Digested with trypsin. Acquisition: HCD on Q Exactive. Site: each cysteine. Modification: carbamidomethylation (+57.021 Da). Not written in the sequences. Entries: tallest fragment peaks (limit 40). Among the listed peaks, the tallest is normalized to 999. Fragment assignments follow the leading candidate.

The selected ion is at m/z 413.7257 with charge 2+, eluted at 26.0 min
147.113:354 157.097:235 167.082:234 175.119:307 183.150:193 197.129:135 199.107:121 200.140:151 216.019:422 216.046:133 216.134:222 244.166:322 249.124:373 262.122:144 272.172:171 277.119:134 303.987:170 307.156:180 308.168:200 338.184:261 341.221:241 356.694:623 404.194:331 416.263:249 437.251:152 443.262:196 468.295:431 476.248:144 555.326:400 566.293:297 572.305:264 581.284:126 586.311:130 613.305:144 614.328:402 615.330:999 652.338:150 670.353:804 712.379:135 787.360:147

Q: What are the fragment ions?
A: 157.097: b2+ | 175.119: y1+ | 272.172: y2+ | 468.295: y4+ | 555.326: y5+ | 652.338: b7+ | 670.353: y6+

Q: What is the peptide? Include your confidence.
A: GVDSPVPR
Confidence in the match: 0.99

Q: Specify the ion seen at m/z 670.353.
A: m/z 670.353, ion y6+, the last 6 residues (DSPVPR), charge 1+.